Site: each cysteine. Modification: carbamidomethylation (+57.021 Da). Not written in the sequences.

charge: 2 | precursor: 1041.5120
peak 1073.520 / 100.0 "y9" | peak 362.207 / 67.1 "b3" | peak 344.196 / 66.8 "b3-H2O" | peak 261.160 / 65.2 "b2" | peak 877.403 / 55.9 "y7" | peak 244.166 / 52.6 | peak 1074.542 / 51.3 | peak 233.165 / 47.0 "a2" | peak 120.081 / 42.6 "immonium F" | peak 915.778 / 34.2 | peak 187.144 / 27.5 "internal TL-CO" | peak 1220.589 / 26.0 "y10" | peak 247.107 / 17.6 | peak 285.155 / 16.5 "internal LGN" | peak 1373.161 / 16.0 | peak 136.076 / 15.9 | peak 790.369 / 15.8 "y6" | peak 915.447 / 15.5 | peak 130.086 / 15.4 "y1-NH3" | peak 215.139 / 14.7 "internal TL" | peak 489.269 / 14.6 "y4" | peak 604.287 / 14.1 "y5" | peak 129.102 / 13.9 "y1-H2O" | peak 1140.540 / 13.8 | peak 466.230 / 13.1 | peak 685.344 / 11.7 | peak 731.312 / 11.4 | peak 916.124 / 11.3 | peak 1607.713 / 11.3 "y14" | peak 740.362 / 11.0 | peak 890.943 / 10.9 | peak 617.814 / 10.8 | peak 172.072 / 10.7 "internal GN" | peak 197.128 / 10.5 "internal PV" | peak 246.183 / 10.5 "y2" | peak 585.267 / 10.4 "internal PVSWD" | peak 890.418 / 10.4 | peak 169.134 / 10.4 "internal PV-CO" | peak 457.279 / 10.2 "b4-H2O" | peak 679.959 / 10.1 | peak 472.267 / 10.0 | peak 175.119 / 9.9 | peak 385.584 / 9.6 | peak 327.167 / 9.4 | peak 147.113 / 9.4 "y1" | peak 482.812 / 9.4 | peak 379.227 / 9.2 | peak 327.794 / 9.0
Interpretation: IFTLGNSEFPVSWDNEVK - 99%
Elemental formula: C96H140N22O30
Error: -0.5 ppm
Bonds covered: 11 of 17
Taxon: Homo sapiens
Measured neutral mass: 2081.009 Da
Residues whose order the peaks leave open: I1-F2, G5-E8, P10-V11, N15-E16

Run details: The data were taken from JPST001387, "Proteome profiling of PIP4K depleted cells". Derived from Homo sapiens. Experimental condition: strain: U2OS; material: cells. Peptides were generated by digestion with trypsin. Which instrument? Q Exactive.